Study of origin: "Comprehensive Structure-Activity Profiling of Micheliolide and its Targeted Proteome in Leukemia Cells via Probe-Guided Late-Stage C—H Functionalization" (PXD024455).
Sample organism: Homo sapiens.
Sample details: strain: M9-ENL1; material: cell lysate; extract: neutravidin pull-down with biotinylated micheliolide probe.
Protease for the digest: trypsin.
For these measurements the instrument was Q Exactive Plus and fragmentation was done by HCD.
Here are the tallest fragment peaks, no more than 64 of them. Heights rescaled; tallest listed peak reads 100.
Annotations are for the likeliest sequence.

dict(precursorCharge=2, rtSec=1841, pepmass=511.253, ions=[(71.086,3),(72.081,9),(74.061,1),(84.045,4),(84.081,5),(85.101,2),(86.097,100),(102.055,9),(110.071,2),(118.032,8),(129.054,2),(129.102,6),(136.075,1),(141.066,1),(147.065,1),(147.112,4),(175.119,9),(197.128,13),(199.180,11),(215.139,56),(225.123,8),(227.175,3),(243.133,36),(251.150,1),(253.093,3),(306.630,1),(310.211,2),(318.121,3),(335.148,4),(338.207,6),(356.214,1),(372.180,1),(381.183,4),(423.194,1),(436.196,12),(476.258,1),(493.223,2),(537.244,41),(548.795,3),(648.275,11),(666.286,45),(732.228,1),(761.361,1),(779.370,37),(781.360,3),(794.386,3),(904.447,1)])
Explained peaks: imm. T = 74.061, imm. E-H2O = 84.045, imm. L/I = 86.097, a1 = 102.055, y1 = 175.119, int. LL-CO = 199.180, a2 = 215.139, b2-H2O = 225.123, int. LL = 227.175, b2 = 243.133, y2-NH3 = 318.121, y2 = 335.148, b3-H2O = 338.207, b3 = 356.214, y6-H2O^2+ = 381.183, y3 = 436.196, y4 = 537.244, y5-H2O = 648.275, y5 = 666.286, y6-H2O = 761.361, y6 = 779.370
Best hit: ELLETTC(+57.02)R
Confidence: 99%
PTMs: carbamidomethylation on C7
Elemental formula: C41H72N12O16S
Calculated monoisotopic mass: 1020.4910 Da
Explained intensity: 83%
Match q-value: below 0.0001
Precursor neutral mass: 1020.491 Da
Order not fixed by the main ion series: E1-L2